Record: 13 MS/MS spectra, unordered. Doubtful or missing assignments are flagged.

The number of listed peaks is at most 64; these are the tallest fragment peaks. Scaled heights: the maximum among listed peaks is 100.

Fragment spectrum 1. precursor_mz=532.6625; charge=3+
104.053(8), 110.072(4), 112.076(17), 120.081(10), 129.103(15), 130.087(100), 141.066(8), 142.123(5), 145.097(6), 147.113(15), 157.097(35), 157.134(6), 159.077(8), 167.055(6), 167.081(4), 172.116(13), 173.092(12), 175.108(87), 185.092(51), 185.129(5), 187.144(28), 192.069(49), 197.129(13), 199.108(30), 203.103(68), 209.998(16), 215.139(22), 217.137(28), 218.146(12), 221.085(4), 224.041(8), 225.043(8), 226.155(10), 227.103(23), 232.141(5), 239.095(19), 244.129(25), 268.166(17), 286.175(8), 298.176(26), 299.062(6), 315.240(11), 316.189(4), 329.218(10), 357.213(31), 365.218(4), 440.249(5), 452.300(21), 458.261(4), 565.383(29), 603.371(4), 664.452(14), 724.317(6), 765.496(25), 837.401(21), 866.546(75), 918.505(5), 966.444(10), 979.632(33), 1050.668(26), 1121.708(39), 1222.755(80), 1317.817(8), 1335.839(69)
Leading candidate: none found

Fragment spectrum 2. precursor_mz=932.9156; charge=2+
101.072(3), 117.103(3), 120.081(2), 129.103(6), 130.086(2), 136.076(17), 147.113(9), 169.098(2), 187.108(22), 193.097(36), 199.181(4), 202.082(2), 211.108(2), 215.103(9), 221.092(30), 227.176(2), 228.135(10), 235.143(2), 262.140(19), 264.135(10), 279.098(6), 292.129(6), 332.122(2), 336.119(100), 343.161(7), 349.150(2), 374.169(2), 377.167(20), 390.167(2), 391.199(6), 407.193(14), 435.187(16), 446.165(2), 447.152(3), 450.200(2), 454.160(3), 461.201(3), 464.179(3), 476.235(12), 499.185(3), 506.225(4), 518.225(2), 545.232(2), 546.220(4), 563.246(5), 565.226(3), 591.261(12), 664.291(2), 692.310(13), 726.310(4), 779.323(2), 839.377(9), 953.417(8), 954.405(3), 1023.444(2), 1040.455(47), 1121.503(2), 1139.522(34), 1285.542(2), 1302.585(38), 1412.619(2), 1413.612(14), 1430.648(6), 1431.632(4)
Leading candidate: GYDVQYVSNFTDVDDK (almost certain)
Backbone bonds with an ion: 14 of 15; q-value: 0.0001
Marked peaks: 101.072 -> imm(Q); 120.081 -> imm(F); 129.103 -> y1-H2O; 130.086 -> y1-NH3; 136.076 -> imm(Y); 147.113 -> y1; 169.098 -> int VS-H2O; 187.108 -> int VS; 193.097 -> a2; 202.082 -> int SN; 215.103 -> int DV; 221.092 -> b2; 228.135 -> int VQ; 262.140 -> y2; 264.135 -> int QY-CO; 279.098 -> int YD; 292.129 -> int QY; 336.119 -> b3; 343.161 -> int DVQ; 349.150 -> int SNF; 377.167 -> y3; 391.199 -> int VQY; 407.193 -> a4; 435.187 -> b4; 450.200 -> int SNFT; 476.235 -> y4; 506.225 -> int YDVQ; 545.232 -> b5-H2O; 546.220 -> b5-NH3; 563.246 -> b5; 591.261 -> y5; 692.310 -> y6; 726.310 -> b6; 839.377 -> y7; 953.417 -> y8; 1040.455 -> y9; 1121.503 -> y10-H2O; 1139.522 -> y10; 1302.585 -> y11; 1413.612 -> y12-NH3; 1430.648 -> y12

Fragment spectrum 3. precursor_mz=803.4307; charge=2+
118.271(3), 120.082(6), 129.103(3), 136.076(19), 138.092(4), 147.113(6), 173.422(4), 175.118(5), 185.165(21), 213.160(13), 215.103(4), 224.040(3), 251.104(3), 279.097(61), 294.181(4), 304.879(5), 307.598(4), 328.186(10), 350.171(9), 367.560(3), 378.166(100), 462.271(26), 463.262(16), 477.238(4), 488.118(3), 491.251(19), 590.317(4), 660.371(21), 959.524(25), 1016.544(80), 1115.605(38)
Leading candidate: YDVIVGPTTPTPAFK (almost certain)
Backbone bonds with an ion: 9 of 14; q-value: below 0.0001
Marked peaks: 120.082 -> imm(F); 129.103 -> y1-H2O; 136.076 -> imm(Y); 147.113 -> y1; 185.165 -> int VI-CO; 213.160 -> int VI; 215.103 -> int DV; 251.104 -> a2; 279.097 -> b2; 294.181 -> y2; 328.186 -> int DVI; 350.171 -> a3; 378.166 -> b3; 462.271 -> y4; 491.251 -> b4; 590.317 -> b5; 660.371 -> y6; 959.524 -> y9; 1016.544 -> y10; 1115.605 -> y11

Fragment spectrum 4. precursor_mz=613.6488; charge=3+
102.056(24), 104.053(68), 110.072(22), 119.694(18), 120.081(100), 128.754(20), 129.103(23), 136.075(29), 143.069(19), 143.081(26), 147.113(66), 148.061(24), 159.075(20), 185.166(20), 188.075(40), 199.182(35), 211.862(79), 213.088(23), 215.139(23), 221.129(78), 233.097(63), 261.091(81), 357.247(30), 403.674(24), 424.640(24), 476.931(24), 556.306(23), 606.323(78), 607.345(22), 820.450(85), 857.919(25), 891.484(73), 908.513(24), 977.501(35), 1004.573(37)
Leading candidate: MEILNSM[Oxidation]LATLSESRK (highly likely)
Backbone bonds with an ion: 6 of 15; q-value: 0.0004
Marked peaks: 102.056 -> imm(E); 104.053 -> imm(M); 129.103 -> y1-H2O; 147.113 -> y1; 233.097 -> a2; 261.091 -> b2; 606.323 -> y5; 820.450 -> y7; 891.484 -> y8; 1004.573 -> y9

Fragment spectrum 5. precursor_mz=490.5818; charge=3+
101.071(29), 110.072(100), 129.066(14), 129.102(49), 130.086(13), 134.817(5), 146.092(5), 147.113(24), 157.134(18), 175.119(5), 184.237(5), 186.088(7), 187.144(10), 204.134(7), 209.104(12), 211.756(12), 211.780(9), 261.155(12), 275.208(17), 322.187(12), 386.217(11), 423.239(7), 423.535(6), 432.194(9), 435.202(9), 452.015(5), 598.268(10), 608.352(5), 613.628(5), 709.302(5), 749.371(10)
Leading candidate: LAHTLAHQYC[+71.0371]GGK (highly likely)
Marked peaks: 101.071 -> imm(Q); 110.072 -> imm(H); 129.102 -> y1-H2O; 130.086 -> y1-NH3; 147.113 -> y1; 157.134 -> a2; 204.134 -> y2; 209.104 -> int AH; 261.155 -> y3; 322.187 -> b3; 423.239 -> b4; 432.194 -> y7++; 435.202 -> y4; 598.268 -> y5; 709.302 -> y6-NH3

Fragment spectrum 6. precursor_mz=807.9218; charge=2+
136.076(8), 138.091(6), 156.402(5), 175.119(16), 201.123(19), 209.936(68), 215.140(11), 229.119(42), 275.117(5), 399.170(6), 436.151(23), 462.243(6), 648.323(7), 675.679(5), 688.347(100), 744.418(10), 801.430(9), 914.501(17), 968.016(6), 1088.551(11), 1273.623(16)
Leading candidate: VEIGQC[+71.0371]LIPELC[+71.0371]R (highly likely)
Marked peaks: 175.119 -> y1; 201.123 -> a2; 229.119 -> b2; 462.243 -> y3; 688.347 -> y5; 801.430 -> y6; 914.501 -> y7; 1088.551 -> y8; 1273.623 -> y10

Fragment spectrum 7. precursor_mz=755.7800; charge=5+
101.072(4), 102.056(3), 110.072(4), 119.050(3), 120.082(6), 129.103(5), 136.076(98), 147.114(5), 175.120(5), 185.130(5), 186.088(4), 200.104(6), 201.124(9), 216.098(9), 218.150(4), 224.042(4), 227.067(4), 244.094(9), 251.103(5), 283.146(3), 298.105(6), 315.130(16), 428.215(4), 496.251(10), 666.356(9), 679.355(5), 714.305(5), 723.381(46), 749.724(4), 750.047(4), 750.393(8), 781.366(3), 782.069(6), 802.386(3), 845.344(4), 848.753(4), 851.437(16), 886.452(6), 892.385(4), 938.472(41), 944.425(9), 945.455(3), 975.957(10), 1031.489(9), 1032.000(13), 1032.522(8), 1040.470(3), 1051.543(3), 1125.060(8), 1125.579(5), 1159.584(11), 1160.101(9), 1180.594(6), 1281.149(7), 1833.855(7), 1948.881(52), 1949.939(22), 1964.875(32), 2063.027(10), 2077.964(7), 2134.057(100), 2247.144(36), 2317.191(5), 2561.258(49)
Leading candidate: SVDHQKKDEIIEEFHNIAIAQDYISQGGLSYAR (highly likely)
Backbone bonds with an ion: 14 of 32; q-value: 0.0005
Marked peaks: 101.072 -> imm(Q); 102.056 -> imm(E); 110.072 -> imm(H); 120.082 -> imm(F); 136.076 -> imm(Y); 175.120 -> y1; 185.130 -> int IA; 186.088 -> int QG; 200.104 -> int AQ; 201.124 -> int IS; 216.098 -> int SQ; 244.094 -> int QD; 251.103 -> int SY; 315.130 -> int AQD; 428.215 -> int IAQD; 496.251 -> y4; 666.356 -> y6; 723.381 -> y7; 749.724 -> b19+++; 851.437 -> y8; 938.472 -> b8; 1032.000 -> b17++; 1051.543 -> y10; 1159.584 -> b20++; 1180.594 -> b10; 1281.149 -> b22++; 1949.939 -> b16; 2063.027 -> b17; 2134.057 -> b18; 2247.144 -> b19; 2561.258 -> b22

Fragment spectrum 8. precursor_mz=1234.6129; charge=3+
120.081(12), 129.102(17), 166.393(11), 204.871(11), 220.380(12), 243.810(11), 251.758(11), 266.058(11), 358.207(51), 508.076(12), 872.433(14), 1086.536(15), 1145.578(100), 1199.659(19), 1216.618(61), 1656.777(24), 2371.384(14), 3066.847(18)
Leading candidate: KESELEGVTLLGNQGTNYLFEYAPDVLESFPNK (about even)
Marked peaks: 120.081 -> imm(F); 129.102 -> y1-H2O; 358.207 -> y3; 872.433 -> b8; 1145.578 -> y10; 1199.659 -> b11; 1216.618 -> y11

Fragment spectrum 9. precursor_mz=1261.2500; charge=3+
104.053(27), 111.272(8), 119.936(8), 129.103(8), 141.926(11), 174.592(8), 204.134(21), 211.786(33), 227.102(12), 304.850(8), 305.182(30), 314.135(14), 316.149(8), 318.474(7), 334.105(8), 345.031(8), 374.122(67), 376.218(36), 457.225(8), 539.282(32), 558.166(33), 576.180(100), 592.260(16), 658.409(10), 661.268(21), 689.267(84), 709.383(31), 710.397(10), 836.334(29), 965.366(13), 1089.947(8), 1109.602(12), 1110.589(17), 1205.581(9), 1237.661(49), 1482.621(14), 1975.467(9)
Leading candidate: [-17.0265]-QMMSDIFESEVVVPESYESSC[+71.0371]LGAC[+71.0371]ILGLYATGK (highly likely)
Marked peaks: 104.053 -> imm(M); 129.103 -> y1-H2O; 204.134 -> y2; 227.102 -> int PE; 305.182 -> y3; 314.135 -> int PES; 316.149 -> int SDI; 334.105 -> int MSD; 374.122 -> b3; 376.218 -> y4; 539.282 -> y5; 558.166 -> b5-H2O; 576.180 -> b5; 661.268 -> a6; 689.267 -> b6; 709.383 -> y7; 836.334 -> b7; 965.366 -> b8; 1109.602 -> y10; 1237.661 -> y12

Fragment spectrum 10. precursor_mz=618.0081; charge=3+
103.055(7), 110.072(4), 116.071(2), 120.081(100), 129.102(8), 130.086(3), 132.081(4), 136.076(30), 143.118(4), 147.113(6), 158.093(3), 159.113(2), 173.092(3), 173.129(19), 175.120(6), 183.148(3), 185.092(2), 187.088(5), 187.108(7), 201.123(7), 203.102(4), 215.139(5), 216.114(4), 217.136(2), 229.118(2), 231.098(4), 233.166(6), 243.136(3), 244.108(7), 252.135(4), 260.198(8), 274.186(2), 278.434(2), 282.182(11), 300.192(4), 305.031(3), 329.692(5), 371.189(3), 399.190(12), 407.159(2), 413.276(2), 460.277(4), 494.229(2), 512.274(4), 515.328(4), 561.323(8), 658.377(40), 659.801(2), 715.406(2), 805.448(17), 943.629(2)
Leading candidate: VSLITTDGFLFPTAELK (almost certain)
Backbone bonds with an ion: 9 of 16; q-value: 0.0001
Marked peaks: 120.081 -> imm(F); 129.102 -> y1-H2O; 130.086 -> y1-NH3; 147.113 -> y1; 159.113 -> a2; 173.092 -> int TA; 173.129 -> int SL-CO; 185.092 -> int TT-H2O; 187.108 -> b2; 201.123 -> int SL; 203.102 -> int TT; 215.139 -> int IT; 243.136 -> int EL; 260.198 -> y2; 282.182 -> b3-H2O; 300.192 -> b3; 329.692 -> y6++; 399.190 -> int PTAE; 413.276 -> b4; 460.277 -> y4; 512.274 -> int PTAEL; 561.323 -> y5; 658.377 -> y6; 805.448 -> y7

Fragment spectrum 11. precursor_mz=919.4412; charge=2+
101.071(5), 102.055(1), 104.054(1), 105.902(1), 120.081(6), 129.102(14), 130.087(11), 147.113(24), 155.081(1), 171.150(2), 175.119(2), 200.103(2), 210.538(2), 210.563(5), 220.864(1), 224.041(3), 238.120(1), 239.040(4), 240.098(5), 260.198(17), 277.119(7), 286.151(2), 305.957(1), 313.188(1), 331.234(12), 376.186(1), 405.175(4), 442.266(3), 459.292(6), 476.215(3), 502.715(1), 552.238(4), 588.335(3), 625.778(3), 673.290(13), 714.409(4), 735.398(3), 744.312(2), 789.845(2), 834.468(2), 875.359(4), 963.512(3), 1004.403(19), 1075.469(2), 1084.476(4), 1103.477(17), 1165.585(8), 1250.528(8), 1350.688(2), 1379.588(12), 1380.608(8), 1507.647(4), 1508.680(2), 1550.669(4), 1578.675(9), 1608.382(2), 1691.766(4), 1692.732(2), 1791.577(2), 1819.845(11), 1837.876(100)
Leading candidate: ERTGNDAMEVFEQALK (almost certain)
Backbone bonds with an ion: 11 of 15; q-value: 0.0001
Marked peaks: 101.071 -> imm(Q); 102.055 -> a1; 104.054 -> imm(M); 120.081 -> imm(F); 129.102 -> y1-H2O; 130.087 -> y1-NH3; 147.113 -> y1; 200.103 -> int QA; 260.198 -> y2; 277.119 -> int FE; 286.151 -> b2; 313.188 -> int QAL; 331.234 -> y3; 376.186 -> int EVF; 405.175 -> int FEQ; 442.266 -> y4-NH3; 459.292 -> y4; 476.215 -> int FEQA; 502.715 -> b9++; 552.238 -> b10++; 588.335 -> y5; 625.778 -> b11++; 673.290 -> b6; 735.398 -> y6; 744.312 -> b7; 789.845 -> b14++; 834.468 -> y7; 875.359 -> b8; 963.512 -> y8; 1004.403 -> b9; 1103.477 -> b10; 1165.585 -> y10; 1250.528 -> b11; 1379.588 -> b12; 1507.647 -> b13; 1578.675 -> b14; 1691.766 -> b15; 1837.876 -> precursor

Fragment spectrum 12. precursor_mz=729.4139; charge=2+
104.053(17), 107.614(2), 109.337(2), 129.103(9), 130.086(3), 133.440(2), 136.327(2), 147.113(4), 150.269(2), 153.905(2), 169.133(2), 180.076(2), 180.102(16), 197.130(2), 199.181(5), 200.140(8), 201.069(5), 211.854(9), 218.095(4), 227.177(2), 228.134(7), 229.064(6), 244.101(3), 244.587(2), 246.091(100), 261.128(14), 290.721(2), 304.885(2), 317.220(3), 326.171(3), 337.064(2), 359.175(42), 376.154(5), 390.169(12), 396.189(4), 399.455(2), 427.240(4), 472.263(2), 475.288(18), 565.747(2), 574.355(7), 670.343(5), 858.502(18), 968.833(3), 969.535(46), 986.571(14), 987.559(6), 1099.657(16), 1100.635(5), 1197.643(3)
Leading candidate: MNIIQGNLVGTGLK (almost certain)
Backbone bonds with an ion: 8 of 13; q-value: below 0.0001
Marked peaks: 104.053 -> imm(M); 129.103 -> y1-H2O; 130.086 -> y1-NH3; 147.113 -> y1; 199.181 -> int II-CO; 200.140 -> int NI-CO; 218.095 -> a2; 227.177 -> int II; 228.134 -> int NI; 229.064 -> b2-NH3; 246.091 -> b2; 317.220 -> y3; 359.175 -> b3; 472.263 -> b4; 475.288 -> y5; 574.355 -> y6; 858.502 -> y9; 969.535 -> y10-NH3; 986.571 -> y10; 1099.657 -> y11

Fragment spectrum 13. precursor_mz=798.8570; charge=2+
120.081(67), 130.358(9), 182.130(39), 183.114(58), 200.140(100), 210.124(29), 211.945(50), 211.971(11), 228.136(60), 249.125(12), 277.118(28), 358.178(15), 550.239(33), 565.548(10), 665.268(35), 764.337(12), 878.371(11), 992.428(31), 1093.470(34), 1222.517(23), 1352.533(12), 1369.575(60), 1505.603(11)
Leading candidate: QVFETNNVDNC[+71.0371]SR (highly likely)
Marked peaks: 120.081 -> imm(F); 200.140 -> a2; 210.124 -> b2-H2O; 228.136 -> b2; 249.125 -> int FE-CO; 277.118 -> int FE; 358.178 -> b3-NH3; 550.239 -> y4; 665.268 -> y5; 764.337 -> y6; 878.371 -> y7; 992.428 -> y8; 1093.470 -> y9; 1222.517 -> y10; 1352.533 -> y11-NH3; 1369.575 -> y11

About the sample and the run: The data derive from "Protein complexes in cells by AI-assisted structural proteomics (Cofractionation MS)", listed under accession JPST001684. Sample species: Bacillus subtilis subsp. subtilis str. 168. Digestion protease: trypsin. Data acquired on Q Exactive.